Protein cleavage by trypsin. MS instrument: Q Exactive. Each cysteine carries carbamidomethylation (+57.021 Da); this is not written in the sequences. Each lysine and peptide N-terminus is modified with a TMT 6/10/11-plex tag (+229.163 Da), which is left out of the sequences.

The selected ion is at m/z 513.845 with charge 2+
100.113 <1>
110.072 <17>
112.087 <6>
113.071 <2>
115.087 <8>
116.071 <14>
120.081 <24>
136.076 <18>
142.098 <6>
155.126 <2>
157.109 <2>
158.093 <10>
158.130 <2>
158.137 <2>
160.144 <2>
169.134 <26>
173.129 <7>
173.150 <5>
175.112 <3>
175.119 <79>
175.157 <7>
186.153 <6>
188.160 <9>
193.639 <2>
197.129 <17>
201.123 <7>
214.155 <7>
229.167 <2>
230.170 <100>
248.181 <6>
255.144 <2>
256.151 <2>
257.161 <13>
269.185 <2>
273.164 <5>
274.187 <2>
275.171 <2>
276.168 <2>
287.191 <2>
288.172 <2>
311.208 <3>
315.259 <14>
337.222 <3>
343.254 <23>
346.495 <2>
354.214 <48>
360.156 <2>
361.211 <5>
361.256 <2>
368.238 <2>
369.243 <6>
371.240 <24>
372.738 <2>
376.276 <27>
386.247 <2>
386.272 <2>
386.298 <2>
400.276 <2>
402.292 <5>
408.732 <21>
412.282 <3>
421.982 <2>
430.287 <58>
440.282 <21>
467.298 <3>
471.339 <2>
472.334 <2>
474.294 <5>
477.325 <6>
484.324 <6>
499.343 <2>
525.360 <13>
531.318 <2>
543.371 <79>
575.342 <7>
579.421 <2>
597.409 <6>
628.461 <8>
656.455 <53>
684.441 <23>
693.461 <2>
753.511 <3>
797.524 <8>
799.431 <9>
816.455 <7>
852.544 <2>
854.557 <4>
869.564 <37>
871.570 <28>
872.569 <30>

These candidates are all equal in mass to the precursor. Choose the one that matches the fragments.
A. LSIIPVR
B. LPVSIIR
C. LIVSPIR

A, i.e. LSIIPVR.

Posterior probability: 0.99
Peak annotations:
mz,ion
112.087,immonium R-NH3
157.109,y_1-H2O
158.093,y_1-NH3
169.134,int PV-CO
173.129,int SI-CO
175.119,y_1
197.129,int PV
201.123,int SI
230.170,cleaved tag
257.161,y_2-NH3
274.187,y_2
315.259,a_1
343.254,b_1
354.214,y_3-NH3
371.240,y_3
402.292,a_2
430.287,b_2
467.298,y_4-NH3
484.324,y_4
525.360,b_3-H2O
543.371,b_3
597.409,y_5
628.461,a_4
656.455,b_4
684.441,y_6
753.511,b_5